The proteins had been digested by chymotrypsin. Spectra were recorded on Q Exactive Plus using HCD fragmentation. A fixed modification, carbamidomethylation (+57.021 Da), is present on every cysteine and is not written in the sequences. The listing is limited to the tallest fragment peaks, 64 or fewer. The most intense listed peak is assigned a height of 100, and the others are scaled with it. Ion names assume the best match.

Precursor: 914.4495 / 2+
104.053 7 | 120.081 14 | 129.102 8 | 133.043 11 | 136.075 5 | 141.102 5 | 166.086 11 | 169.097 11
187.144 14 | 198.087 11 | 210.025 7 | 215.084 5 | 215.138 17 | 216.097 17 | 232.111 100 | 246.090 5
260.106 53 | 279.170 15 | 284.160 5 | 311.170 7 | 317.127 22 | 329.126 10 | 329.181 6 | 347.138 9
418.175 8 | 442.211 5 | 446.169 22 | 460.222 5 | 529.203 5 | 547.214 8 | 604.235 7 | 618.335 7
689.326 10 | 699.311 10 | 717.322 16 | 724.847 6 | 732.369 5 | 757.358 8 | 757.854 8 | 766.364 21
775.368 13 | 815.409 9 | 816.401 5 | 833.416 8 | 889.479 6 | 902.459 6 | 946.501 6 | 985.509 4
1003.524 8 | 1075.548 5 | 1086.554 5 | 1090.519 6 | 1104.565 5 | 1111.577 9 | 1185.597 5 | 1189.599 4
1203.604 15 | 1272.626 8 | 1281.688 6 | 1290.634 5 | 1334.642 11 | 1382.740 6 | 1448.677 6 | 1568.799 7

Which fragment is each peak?
166.086	y1 +F
279.170	y2 +L
1111.577	y10
1281.688	y12 +GI
1382.740	y13 +T
1568.799	y15 +GE
260.106	b2 +CV
317.127	b3 +G
446.169	b4 +E
547.214	b5 +T
604.235	b6 +G
717.322	b7 +I
1090.519	b11
1203.604	b12 +L
1334.642	b13 +M
1448.677	b14 +N
724.847	b14(2+)
775.368	b15(2+) +T
529.203	b5-H2O
699.311	b7-H2O
1185.597	b12-H2O
766.364	b15-H2O(2+)
133.043	a1
232.111	a2
418.175	a4
689.326	a7
187.144	int. TL-CO
198.087	int. NT-H2O
215.138	int. TL
216.097	int. NT
246.090	int. MN
311.170	int. NTL-H2O
329.126	int. MNT-H2O
329.181	int. NTL
347.138	int. MNT
460.222	int. TLMN
104.053	imm(M)
120.081	imm(F)

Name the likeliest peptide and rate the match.
  CVGETGIGKSTLMNTLF - very high

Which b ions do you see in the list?
b2, b3, b4, b5, b6, b7, b11, b12, b13, b14 and b15.

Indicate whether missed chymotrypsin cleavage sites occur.
2: after L12 and L16.